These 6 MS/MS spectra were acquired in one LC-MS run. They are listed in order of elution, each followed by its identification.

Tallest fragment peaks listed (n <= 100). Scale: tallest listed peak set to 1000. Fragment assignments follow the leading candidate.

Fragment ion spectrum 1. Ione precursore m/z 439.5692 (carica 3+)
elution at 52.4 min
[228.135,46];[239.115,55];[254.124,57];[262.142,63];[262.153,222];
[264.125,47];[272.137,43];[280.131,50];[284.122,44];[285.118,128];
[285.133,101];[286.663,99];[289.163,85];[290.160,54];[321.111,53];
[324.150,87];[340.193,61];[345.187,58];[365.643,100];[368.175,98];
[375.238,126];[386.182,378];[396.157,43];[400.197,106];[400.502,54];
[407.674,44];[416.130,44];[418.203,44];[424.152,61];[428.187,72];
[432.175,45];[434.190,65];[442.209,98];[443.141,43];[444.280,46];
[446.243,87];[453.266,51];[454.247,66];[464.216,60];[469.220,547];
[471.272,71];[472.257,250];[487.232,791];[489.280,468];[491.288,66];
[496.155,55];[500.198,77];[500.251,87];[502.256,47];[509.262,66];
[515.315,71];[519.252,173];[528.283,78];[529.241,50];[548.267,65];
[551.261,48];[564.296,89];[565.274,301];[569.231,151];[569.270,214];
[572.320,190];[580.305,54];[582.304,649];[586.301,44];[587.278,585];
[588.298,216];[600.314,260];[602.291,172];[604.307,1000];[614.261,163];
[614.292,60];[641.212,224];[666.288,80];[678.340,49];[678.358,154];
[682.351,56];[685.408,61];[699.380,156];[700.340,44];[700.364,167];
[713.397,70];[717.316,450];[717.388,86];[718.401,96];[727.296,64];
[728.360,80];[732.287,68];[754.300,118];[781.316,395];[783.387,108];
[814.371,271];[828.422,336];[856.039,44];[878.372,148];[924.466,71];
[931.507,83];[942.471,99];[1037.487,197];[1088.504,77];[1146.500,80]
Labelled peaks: 262.15 (y2), 375.24 (y3), 489.28 (y4), 604.31 (y5), 717.39 (y6), 931.51 (y8), 386.18 (b3), 487.23 (b4), 600.31 (b5), 713.40 (b6), 828.42 (b7), 942.47 (b8), 528.28 (b9^2), 471.27 (y4-H2O), 472.26 (y4-NH3), 586.30 (y5-H2O), 587.28 (y5-NH3), 699.38 (y6-H2O), 700.36 (y6-NH3), 368.18 (b3-H2O), 469.22 (b4-H2O), 582.30 (b5-H2O), 924.47 (b8-H2O), 572.32 (a5), 685.41 (a6), 228.14 (NL internal), 239.12 (HT internal), 285.13 (FH internal)
Peptide matches:
- TFHTILDNLSR: high
PTMs: none

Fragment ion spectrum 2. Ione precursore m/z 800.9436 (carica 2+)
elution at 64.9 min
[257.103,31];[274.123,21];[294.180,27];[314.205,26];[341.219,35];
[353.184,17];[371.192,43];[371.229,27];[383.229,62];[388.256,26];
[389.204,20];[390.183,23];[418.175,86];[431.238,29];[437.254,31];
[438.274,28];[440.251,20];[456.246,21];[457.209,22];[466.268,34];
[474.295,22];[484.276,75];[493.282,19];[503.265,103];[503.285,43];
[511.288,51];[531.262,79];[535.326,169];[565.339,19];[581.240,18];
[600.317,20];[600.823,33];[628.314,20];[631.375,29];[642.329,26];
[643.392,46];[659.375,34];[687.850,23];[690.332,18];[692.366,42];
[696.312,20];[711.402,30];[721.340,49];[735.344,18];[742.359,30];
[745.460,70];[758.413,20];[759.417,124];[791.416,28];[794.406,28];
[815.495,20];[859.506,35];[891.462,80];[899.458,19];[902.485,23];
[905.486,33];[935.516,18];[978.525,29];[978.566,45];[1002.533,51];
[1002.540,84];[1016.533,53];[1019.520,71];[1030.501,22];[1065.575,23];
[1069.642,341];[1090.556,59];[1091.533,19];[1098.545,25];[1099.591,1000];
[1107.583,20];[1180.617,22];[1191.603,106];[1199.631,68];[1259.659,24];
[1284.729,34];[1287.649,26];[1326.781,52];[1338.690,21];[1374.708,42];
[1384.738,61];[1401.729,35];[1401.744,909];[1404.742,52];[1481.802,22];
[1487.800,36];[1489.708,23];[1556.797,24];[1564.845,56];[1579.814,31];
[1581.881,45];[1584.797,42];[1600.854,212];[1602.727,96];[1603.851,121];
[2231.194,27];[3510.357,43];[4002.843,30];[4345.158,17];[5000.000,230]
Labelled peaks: 431.24 (y3), 643.39 (y5), 758.41 (y6), 905.49 (y7), 1002.53 (y8), 1099.59 (y9), 600.82 (y10^2), 1287.65 (y11), 1374.71 (y12), 687.85 (y12^2), 1487.80 (y13), 314.21 (b3), 383.23 (b4-H2O), 484.28 (b5-H2O), 341.22 (IVQ internal), 389.20 (ISST internal), 456.25 (DIVQ internal), 457.21 (PPFD internal)
Peptide matches:
- IISSTPPFDIVQQR: high
PTMs: none

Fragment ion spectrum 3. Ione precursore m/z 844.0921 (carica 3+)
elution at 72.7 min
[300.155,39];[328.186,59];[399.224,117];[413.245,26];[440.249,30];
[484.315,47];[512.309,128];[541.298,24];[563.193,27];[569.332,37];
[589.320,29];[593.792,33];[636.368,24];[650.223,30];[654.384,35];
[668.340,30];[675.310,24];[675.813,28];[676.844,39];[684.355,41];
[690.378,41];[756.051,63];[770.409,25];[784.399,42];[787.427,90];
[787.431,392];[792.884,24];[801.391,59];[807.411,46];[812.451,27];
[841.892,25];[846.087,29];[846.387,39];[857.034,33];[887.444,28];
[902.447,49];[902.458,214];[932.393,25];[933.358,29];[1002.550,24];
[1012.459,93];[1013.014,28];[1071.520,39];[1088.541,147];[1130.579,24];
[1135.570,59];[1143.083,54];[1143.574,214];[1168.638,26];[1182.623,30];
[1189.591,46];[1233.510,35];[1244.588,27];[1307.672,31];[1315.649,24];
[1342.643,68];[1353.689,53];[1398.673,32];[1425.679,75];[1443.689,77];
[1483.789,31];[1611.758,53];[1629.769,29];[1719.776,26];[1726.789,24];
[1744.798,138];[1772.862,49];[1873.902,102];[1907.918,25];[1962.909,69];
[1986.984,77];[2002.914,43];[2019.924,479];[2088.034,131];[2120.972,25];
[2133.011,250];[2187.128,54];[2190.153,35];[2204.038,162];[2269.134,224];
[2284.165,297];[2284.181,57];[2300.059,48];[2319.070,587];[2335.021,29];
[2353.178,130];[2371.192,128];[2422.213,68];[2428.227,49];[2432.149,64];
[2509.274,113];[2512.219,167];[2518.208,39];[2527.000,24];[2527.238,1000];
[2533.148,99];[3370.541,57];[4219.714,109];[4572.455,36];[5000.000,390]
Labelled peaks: 690.38 (y6), 787.43 (y7), 328.19 (b3), 399.22 (b4), 512.31 (b5), 569.33 (b6), 684.36 (b7), 812.45 (b8), 1182.62 (b11), 1342.64 (b12), 1443.69 (b13), 1629.77 (b14), 770.41 (y7-NH3), 2300.06 (y20-H2O), 1425.68 (b13-H2O), 1611.76 (b14-H2O), 1726.79 (b15-NH3), 484.32 (a5)
Peptide matches:
- VLDALGDKPWSC(+57.02)TWNPTNNTLK: fairly high
PTMs: carbamidomethylation on C12

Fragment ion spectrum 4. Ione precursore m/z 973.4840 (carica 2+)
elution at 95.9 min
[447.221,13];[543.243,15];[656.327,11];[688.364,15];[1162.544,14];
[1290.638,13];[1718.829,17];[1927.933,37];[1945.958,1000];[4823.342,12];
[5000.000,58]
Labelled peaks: 447.22 (y5), 688.36 (y7), 1162.54 (y11), 1290.64 (y12), 1718.83 (y16), 543.24 (b5), 656.33 (b6), 1945.96 (precursor)
Peptide matches:
- NLADEIKDLMDQLGEGGK: fairly high
PTMs: none

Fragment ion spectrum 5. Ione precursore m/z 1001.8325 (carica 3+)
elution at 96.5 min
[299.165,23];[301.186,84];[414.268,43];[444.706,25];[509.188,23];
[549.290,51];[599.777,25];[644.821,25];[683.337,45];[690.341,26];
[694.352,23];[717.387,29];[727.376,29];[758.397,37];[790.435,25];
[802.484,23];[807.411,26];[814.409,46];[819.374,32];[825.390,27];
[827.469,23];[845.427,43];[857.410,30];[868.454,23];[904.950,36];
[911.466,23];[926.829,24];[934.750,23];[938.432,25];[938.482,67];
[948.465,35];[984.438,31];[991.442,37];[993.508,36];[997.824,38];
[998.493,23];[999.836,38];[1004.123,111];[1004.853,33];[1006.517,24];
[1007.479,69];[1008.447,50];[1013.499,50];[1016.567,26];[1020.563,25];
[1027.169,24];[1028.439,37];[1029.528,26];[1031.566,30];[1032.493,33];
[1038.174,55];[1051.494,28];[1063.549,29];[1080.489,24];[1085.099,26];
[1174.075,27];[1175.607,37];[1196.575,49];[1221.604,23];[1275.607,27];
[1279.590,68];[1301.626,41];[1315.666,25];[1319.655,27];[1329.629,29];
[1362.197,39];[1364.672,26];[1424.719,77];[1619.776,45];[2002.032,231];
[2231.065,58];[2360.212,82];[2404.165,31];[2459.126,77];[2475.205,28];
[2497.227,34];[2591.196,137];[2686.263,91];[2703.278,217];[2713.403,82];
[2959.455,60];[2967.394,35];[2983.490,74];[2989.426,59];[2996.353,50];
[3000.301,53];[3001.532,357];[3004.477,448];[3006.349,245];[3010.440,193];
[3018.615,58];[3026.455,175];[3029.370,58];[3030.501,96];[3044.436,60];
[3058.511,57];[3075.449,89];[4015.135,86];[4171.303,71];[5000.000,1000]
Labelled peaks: 301.19 (y3), 414.27 (y4), 845.43 (y7), 1364.67 (y12), 694.35 (b7), 825.39 (b8), 938.48 (b9), 1424.72 (b14), 2459.13 (b23), 2703.28 (b25), 2686.26 (b25-NH3)
Peptide matches:
- GGHIDLTMLGAMQVSQYGDLANWMIPGK: fairly high
PTMs: none

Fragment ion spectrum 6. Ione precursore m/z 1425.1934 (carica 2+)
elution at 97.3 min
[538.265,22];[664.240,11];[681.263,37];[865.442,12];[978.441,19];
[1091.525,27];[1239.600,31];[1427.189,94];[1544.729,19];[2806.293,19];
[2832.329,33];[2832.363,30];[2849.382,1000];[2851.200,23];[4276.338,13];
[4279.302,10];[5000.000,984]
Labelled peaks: 538.27 (y4), 865.44 (y7), 1239.60 (y10), 1544.73 (y13), 681.26 (b6), 978.44 (b9), 1091.53 (b10), 664.24 (b6-NH3), 2849.38 (precursor)
Peptide matches:
- C(+57.02)QSTGFPSLITIFSAPNYLDVYNNK: fairly high
PTMs: carbamidomethylation on C1

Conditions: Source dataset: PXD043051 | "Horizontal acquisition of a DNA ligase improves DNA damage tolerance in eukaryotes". The sample comes from Adineta vaga. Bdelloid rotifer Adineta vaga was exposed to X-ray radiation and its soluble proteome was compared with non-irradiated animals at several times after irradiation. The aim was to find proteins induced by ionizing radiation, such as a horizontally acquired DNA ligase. Conditions of this sample: material: whole animal soluble protein extract. The proteins had been digested by trypsin. MS instrument: timsTOF Pro.